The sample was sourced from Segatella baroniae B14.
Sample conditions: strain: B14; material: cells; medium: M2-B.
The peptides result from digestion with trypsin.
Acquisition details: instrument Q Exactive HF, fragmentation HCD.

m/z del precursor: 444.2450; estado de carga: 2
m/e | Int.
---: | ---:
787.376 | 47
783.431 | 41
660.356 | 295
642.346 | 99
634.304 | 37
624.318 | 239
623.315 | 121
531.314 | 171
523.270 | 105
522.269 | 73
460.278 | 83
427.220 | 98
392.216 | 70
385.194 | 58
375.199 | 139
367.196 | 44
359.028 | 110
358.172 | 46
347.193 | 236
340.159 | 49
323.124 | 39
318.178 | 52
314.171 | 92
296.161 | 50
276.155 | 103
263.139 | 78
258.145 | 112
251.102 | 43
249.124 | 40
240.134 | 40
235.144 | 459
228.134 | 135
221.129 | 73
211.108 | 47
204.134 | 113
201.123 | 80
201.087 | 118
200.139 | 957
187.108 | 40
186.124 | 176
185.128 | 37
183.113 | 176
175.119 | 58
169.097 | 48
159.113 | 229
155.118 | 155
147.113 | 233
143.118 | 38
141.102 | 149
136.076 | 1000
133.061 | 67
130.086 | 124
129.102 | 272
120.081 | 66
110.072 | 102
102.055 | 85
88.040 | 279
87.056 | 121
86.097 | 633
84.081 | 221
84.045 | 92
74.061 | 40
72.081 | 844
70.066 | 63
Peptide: NIEAIAEK 0.99
PTMs: none
Bonds covered: 6 of 7
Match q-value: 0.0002
Taxon: Segatella baroniae
Order taken from the database: N1-I2
Ion assignments: y1+ at 147.113, y2+ at 276.155, y3+ at 347.193, y4+ at 460.278, y5+ at 531.314, y6+ at 660.356, b2+ at 228.134, y1-H2O+ at 129.102, y1-NH3+ at 130.086, y2-H2O+ at 258.145, y6-H2O+ at 642.346, b2-NH3+ at 211.108, a1+ at 87.056, a2+ at 200.139, IEA-H2O internal at 296.161, IEA internal at 314.171, immonium E-H2O at 84.045, immonium K-NH3 at 84.081, immonium L/I at 86.097, immonium E at 102.055
Apparently also in the isolation window: VYTFGNGK (2+, m/z 443.23): y2+ at 204.134, b2+ at 263.139, y3+ at 318.178, y4+ at 375.199, y5+ at 522.269, y6+ at 623.315